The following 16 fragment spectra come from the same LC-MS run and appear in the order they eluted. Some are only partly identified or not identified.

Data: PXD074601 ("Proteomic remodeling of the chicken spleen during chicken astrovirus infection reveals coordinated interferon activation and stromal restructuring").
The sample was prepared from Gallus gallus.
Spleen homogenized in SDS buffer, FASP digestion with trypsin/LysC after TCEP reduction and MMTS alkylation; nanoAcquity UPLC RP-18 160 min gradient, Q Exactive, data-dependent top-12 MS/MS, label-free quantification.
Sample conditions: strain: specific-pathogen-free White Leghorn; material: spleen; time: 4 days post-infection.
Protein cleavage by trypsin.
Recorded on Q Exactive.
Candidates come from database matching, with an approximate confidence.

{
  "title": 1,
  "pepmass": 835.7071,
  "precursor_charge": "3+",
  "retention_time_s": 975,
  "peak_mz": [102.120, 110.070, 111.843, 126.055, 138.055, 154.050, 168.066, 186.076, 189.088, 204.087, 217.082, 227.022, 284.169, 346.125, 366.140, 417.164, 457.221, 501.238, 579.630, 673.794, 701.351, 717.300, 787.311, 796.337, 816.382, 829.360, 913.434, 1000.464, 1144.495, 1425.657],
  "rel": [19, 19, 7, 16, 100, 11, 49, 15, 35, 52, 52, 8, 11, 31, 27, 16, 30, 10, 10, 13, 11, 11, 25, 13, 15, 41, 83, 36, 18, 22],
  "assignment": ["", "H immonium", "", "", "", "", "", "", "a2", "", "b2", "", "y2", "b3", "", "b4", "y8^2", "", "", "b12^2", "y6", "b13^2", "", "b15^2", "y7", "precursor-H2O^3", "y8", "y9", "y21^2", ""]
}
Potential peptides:
- SEEAEKDKEGNESASPDTTSQHK picked at isotope +1	high, 90%
Explained intensity: 54%
Bonds covered: 10 of 22
Organism: Gallus gallus
Order taken from the database: S1-E2, E5-E12, T18-Q21, H22-K23

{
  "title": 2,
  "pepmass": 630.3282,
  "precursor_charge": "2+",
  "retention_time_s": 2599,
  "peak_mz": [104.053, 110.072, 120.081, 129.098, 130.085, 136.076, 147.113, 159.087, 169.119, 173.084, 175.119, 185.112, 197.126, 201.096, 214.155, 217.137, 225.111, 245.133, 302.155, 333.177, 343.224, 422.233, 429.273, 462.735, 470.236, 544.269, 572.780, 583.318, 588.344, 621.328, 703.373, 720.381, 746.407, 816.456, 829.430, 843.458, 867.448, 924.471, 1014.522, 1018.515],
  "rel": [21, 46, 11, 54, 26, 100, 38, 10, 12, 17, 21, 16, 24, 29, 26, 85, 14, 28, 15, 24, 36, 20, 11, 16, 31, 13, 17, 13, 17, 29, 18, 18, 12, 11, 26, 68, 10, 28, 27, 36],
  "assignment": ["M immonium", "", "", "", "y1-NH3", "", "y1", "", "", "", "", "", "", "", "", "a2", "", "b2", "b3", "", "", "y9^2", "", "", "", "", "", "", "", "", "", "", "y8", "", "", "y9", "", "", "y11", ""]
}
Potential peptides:
- MLGNPSASSAPVK picked at isotope +1	very high, 99%
Explained intensity: 32%
Bonds covered: 5 of 12
Organism: Gallus gallus
Order taken from the database: M1-L2, S6-V12

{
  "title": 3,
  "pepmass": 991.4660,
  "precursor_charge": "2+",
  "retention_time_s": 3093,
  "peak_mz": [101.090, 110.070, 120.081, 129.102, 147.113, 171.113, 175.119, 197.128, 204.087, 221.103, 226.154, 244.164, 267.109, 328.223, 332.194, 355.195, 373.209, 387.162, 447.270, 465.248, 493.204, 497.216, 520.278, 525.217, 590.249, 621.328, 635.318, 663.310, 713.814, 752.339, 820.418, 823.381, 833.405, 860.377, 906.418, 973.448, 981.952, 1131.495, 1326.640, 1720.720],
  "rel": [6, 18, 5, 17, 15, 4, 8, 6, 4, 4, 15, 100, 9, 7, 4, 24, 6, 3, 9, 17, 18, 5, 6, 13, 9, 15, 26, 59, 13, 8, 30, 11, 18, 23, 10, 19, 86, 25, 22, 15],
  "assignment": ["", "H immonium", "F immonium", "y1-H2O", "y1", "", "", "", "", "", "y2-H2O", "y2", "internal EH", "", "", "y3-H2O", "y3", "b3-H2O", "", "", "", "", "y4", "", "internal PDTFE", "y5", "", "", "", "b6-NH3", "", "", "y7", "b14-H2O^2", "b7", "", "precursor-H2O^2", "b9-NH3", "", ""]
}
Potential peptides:
- QFEHLNHQNPDTFEPK picked at isotope +1	high, 90%
Explained intensity: 58%
Bonds covered: 7 of 15
Order taken from the database: Q1-H7, Q8-N9, P10-D11

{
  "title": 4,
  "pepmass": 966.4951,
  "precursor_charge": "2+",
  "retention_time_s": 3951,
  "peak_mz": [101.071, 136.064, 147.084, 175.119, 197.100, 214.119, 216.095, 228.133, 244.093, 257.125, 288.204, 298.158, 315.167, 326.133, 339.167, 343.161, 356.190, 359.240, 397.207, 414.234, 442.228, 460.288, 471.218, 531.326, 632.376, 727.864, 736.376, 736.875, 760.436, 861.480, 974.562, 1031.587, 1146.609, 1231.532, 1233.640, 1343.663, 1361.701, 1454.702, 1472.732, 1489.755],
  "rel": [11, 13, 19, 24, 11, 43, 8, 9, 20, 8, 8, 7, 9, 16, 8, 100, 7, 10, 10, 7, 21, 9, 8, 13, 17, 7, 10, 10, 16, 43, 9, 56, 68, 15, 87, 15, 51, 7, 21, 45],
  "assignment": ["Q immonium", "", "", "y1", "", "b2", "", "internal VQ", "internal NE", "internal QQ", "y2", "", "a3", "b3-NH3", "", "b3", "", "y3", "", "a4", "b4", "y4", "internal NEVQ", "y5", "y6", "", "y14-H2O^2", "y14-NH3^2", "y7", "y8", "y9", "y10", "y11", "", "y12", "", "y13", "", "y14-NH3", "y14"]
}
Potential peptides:
- VNEVQQSN(+0.98)GITQTATAIR picked at isotope +1	high, 90%
Explained intensity: 85%
Bonds covered: 16 of 17
Organism: Gallus gallus
Order taken from the database: V1-N2

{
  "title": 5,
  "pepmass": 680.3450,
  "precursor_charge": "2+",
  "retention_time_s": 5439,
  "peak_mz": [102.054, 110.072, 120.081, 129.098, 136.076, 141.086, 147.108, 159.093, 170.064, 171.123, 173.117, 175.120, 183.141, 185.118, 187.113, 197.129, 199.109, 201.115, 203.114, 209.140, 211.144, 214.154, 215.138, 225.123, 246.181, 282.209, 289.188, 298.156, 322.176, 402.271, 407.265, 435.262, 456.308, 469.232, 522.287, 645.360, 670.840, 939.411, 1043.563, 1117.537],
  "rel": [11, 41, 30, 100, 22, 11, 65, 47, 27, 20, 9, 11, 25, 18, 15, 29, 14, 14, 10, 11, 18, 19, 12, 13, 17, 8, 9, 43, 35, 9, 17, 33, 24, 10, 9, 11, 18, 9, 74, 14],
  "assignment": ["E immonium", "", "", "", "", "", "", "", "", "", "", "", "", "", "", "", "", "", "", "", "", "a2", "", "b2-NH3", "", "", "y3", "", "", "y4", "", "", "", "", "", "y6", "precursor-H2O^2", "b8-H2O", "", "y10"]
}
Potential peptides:
- QLDDELQDLAAK picked at isotope +1	high, 85%
- other	very low, 15%
Explained intensity: 12%
Bonds covered: 4 of 11
Organism: Gallus gallus
Order taken from the database: Q1-L2, D3-L6, Q7-D8, A10-K12

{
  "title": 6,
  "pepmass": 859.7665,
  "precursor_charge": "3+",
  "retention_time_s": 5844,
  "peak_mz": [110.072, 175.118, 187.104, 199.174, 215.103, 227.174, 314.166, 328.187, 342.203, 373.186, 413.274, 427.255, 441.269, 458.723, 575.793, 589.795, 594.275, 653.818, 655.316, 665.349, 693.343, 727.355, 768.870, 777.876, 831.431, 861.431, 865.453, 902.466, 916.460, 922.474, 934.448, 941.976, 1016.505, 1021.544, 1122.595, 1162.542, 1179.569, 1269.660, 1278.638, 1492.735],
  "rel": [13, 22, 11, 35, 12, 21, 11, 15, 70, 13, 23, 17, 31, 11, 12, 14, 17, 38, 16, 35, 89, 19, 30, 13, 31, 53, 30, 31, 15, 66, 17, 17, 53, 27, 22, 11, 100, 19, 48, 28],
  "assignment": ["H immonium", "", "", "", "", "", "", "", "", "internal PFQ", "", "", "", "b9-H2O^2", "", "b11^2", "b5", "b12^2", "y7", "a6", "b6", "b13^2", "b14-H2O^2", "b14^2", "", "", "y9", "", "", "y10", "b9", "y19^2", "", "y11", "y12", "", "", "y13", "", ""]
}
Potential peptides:
- DRGQHVPGSPFQFTVGPLGEGGAHK picked at isotope +2	high, 90%
Explained intensity: 44%
Bonds covered: 10 of 24
Organism: Gallus gallus
Order taken from the database: D1-H5, P7-S9, P10-F11, P17-L18, G19-K25

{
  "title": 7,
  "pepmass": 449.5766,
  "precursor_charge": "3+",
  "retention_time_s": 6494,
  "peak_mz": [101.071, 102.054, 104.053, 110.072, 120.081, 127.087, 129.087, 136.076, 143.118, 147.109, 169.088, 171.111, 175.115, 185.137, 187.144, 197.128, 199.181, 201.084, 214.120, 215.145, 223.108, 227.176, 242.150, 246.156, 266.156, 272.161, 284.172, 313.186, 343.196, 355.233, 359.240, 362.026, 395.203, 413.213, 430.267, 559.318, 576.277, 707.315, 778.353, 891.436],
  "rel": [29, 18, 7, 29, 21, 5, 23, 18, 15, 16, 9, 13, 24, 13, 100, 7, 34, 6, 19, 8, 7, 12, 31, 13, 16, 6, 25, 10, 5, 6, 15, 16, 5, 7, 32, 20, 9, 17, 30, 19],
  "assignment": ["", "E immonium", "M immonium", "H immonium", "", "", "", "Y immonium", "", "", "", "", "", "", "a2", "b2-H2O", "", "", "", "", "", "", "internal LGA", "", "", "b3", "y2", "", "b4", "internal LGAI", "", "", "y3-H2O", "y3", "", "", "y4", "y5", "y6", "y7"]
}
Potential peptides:
- TLGAIIAMYEHK	very high, 99%
Explained intensity: 48%
Bonds covered: 8 of 11
Cleavage: one end was not made by the enzyme
Order taken from the database: T1-G3, H11-K12

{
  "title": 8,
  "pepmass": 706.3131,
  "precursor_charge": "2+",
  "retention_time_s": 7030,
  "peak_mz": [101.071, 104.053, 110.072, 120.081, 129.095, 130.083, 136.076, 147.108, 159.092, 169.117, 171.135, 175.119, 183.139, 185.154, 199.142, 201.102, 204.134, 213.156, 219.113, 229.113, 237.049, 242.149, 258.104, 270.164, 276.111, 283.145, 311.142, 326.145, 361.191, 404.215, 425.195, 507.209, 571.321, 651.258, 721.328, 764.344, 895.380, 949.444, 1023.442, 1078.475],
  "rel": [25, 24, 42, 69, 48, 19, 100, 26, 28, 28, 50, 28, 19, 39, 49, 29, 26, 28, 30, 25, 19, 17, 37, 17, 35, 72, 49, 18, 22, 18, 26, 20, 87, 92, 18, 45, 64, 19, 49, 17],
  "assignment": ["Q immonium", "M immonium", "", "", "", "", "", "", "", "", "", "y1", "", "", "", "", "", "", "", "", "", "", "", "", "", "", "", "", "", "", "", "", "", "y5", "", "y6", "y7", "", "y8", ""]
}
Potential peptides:
- MSGLQMLPEC(+45.99)TR	high, 90%
Explained intensity: 22%
Bonds covered: 5 of 11
Organism: Gallus gallus
Cleavage: one end was not made by the enzyme
Order taken from the database: M1-L4, P8-T11

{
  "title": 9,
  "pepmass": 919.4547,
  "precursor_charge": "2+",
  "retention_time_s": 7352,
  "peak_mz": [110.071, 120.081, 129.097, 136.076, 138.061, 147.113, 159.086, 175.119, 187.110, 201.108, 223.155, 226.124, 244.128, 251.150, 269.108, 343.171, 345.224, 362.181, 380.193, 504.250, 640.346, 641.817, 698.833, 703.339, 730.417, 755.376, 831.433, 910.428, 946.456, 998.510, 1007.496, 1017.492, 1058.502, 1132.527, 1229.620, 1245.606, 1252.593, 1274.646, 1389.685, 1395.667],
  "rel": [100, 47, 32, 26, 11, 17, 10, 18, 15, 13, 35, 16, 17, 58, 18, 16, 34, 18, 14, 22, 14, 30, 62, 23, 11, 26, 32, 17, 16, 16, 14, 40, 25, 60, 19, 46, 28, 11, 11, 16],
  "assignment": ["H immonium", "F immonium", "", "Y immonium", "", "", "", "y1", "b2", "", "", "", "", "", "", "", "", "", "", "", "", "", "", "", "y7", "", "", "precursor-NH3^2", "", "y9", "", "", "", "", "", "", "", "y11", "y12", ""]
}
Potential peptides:
- VSNFDYLMHLNSLAGR picked at isotope +1	moderate, 70%
- other	very low, 30%

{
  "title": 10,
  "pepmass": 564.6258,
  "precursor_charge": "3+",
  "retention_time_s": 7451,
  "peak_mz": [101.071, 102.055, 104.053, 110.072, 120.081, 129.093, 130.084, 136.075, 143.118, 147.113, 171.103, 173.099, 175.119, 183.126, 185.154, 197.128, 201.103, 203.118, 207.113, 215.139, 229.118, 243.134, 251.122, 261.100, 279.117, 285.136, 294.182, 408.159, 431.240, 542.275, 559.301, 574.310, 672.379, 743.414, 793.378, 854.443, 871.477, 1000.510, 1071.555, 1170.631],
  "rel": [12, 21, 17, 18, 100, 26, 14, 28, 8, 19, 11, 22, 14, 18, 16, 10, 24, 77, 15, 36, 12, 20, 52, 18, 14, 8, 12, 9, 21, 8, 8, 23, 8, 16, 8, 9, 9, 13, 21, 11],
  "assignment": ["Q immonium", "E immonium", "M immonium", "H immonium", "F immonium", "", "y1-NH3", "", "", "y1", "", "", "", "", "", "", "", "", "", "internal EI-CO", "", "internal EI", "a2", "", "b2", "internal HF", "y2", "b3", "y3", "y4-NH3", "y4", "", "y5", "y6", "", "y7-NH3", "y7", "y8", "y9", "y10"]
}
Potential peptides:
- FMEIVAEQALQHFK picked at isotope +1	very high, 99%
Explained intensity: 59%
Bonds covered: 12 of 13
Organism: Gallus gallus
Order taken from the database: F1-M2

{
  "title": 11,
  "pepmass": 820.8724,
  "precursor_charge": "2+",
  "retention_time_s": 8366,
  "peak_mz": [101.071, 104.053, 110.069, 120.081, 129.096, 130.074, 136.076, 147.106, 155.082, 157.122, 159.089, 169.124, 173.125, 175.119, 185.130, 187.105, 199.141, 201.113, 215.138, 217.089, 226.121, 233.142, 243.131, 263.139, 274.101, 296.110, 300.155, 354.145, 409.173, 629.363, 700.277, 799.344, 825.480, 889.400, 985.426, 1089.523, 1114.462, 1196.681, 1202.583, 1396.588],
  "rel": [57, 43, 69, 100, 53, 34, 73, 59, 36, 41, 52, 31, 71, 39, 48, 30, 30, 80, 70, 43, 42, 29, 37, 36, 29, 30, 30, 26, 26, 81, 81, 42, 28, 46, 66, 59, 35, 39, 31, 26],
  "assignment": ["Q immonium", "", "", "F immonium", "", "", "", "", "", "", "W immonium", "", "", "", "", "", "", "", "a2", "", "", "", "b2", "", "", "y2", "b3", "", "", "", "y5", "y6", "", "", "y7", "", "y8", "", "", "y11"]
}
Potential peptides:
- IEGPQEWVFQEC(+45.99)K picked at isotope +2	very high, 99%
Explained intensity: 33%
Bonds covered: 7 of 12
Organism: Gallus gallus
Order taken from the database: I1-E2, P4-Q5, F9-E11, C12-K13

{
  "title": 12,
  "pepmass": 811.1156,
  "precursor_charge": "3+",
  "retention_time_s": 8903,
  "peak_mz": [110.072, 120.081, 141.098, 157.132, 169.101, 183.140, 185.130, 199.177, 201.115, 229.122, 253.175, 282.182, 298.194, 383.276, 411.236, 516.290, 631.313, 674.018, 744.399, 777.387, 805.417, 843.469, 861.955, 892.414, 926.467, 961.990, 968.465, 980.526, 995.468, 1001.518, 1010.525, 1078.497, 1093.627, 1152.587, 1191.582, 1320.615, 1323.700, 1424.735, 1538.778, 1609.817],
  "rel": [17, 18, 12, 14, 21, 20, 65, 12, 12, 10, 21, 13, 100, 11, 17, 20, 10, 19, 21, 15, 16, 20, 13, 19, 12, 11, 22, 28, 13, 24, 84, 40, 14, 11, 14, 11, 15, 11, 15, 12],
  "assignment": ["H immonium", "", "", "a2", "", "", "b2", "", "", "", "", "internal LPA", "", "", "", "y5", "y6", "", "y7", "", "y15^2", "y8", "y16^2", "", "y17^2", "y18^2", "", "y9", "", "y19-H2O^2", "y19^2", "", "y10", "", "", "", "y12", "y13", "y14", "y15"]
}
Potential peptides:
- LALLPAELANTTELHVLDVAGNR picked at isotope +1	very high, 99%
Explained intensity: 51%
Bonds covered: 15 of 22
Organism: Gallus gallus
Order taken from the database: L1-A2, T12-E13, V19-R23

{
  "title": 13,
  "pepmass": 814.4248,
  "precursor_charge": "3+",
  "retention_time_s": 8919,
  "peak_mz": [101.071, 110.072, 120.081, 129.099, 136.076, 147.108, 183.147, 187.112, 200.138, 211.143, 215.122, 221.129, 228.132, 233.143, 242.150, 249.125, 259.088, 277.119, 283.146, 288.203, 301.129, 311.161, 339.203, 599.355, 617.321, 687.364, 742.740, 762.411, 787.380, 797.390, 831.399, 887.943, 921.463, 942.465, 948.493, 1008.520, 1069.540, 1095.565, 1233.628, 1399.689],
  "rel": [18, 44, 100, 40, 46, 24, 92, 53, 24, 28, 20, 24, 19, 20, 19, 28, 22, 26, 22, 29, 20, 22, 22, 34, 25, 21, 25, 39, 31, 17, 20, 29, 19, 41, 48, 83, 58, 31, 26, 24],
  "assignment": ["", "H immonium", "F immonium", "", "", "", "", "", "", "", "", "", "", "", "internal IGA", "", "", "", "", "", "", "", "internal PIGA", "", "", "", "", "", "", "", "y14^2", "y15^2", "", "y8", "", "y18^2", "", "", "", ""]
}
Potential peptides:
- DVPIGAIIC(+45.99)ITVEKPEHVDAFK picked at isotope +1	low, 60%
- other	low, 40%

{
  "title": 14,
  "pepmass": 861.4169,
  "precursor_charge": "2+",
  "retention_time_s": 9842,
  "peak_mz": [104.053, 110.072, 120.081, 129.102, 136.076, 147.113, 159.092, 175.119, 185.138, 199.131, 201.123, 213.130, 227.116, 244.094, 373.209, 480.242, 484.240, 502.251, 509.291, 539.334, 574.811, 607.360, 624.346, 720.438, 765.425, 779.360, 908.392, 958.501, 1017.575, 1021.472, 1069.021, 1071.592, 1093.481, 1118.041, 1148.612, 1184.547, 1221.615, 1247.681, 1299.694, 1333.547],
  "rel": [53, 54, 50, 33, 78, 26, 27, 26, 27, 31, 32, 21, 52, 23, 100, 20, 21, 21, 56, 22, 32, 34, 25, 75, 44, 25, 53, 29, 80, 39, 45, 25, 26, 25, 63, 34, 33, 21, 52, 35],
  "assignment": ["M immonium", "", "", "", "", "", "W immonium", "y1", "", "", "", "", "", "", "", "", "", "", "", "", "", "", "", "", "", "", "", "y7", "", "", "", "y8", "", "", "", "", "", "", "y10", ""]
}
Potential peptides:
- GC(+45.99)VNPMINIEQLWR picked at isotope +3	moderate, 70%
- other	very low, 30%

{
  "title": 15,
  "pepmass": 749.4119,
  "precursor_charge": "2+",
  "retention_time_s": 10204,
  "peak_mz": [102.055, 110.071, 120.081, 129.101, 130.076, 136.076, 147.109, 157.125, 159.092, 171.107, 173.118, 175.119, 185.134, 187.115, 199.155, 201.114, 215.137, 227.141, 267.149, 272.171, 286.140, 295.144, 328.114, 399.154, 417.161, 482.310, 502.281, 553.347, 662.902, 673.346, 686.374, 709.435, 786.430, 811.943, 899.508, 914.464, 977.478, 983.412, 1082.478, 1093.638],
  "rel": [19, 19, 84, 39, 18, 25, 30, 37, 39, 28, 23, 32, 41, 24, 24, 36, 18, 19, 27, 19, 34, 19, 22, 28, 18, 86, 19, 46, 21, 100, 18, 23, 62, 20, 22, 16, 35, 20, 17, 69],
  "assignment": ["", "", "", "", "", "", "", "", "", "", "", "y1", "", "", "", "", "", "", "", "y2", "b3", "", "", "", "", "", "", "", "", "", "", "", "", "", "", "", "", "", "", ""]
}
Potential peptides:
- TSPLPAATTSRAAPR picked at isotope +1	low, 50%
- other	low, 50%

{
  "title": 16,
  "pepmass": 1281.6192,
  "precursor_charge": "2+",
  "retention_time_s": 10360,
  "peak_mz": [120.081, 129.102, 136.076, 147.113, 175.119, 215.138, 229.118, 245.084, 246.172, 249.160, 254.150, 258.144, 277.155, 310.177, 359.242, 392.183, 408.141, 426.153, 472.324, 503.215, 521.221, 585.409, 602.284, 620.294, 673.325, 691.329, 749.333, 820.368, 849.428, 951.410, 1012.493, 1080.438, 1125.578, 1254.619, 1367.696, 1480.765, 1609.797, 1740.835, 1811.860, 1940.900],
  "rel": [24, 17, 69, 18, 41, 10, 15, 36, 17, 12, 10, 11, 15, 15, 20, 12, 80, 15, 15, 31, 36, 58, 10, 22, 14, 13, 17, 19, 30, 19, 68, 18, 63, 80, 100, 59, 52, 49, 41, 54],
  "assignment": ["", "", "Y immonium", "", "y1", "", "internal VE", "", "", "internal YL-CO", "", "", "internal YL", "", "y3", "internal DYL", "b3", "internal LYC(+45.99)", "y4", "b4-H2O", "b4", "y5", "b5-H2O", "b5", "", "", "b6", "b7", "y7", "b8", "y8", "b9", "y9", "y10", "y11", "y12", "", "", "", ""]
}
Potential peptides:
- EDYLVEAMEILELYC(+45.99)DLLLAR picked at isotope +2	very high, 99%
Explained intensity: 71%
Bonds covered: 16 of 20
Organism: Gallus gallus
Order taken from the database: E1-Y3, C15-D16, L19-A20